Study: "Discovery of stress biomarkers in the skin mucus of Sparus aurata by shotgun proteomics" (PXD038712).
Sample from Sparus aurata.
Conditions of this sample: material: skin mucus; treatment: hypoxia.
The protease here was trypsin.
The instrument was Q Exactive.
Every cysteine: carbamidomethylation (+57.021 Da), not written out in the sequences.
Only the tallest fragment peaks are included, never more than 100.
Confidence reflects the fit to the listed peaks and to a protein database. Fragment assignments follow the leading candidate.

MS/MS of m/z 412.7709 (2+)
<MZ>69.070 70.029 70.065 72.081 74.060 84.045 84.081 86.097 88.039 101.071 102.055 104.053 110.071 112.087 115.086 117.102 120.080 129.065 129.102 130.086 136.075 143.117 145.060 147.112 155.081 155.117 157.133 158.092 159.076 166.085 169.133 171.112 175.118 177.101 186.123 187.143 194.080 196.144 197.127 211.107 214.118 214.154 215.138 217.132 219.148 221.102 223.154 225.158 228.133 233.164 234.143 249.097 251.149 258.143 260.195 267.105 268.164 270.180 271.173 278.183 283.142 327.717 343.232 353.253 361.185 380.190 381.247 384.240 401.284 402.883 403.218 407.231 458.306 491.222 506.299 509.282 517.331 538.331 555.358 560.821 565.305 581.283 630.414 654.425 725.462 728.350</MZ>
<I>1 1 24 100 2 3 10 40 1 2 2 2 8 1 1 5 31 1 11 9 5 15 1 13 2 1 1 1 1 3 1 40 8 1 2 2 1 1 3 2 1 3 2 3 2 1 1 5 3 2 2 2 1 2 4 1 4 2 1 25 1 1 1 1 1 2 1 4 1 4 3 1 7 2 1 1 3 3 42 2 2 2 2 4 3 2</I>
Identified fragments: 70.07: imm(P) | 72.08: imm(V) | 86.10: imm(L/I) | 112.09: imm(R-17) | 143.12: a2 | 155.08: internal-PG | 158.09: y1-17 | 169.13: internal-VP-28 | 171.11: b2 | 175.12: y1 | 197.13: internal-VP | 268.16: internal-AVP | 270.18: b3 | 271.17: y2-17 | 278.18: y5^2+ | 327.72: y6^2+ | 381.25: internal-PGLL | 401.28: y3 | 458.31: y4 | 538.33: y5-17 | 555.36: y5 | 654.43: y6 | 725.46: y7
Best match: VAVPGLLR
Confidence: 0.99
Molecular formula: C38H69N11O9; Error: -0.9 ppm; Intensity explained: 63%; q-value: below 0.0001; Protein's organism: Sparus aurata; Residues whose order the peaks leave open: none